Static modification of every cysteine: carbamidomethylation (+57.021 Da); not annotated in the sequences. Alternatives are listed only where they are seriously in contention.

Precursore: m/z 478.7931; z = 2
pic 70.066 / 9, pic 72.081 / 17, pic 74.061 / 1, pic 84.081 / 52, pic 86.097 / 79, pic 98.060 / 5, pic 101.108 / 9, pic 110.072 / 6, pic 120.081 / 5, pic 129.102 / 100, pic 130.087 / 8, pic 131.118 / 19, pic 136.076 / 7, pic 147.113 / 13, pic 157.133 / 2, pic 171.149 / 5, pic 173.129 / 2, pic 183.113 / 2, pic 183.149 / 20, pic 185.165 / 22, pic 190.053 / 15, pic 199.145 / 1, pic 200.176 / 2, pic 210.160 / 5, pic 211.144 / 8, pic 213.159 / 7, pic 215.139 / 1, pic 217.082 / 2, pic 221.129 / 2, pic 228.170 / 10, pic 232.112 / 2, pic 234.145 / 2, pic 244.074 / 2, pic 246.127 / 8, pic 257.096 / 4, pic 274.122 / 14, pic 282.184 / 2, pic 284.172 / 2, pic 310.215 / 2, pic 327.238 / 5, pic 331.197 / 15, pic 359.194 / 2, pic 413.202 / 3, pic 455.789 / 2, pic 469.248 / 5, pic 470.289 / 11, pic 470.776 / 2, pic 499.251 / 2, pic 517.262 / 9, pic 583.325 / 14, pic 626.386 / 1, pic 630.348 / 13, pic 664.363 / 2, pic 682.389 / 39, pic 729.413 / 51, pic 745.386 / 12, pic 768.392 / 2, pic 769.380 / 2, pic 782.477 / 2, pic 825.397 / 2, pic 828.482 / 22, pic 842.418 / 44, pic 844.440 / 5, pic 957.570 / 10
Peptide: KVVIS(+27.99)APSK
Estimated probability: 85%
Mods: formylation on S5
Elemental formula: C43H77N11O13
Monoisotopic mass: 955.5702 Da
Error: +1.5 ppm
Share of listed intensity explained: 58%
Bonds covered: 7 of 8
Stretches of unproven order: S5-A6
Peaks accounted for: 147.113 y_1+, 234.145 y_2+, 331.197 y_3+, 517.262 y_5+, 630.348 y_6+, 729.413 y_7+, 828.482 y_8+, 228.170 b_2+, 327.238 b_3+, 626.386 b_6+, 129.102 y_1-H2O+, 130.087 y_1-NH3+, 499.251 y_5-H2O+, 210.160 b_2-H2O+, 211.144 b_2-NH3+, 310.215 b_3-NH3+, 101.108 a_1+, 200.176 a_2+, 70.066 P immonium, 72.081 V immonium, 84.081 K-NH3 immonium, 86.097 L/I immonium

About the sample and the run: In terms of species, the sample is from Arabidopsis thaliana. Experimental condition: strain: Col-0; material: root; treatment: biotin 150 µM, 1 h; extract: streptavidin pull-down of biotinylated proteins. Protease for the digest: trypsin. Recorded on Q Exactive HF. Processing: isotope clusters collapsed and converted to charge 1; other peaks left as measured.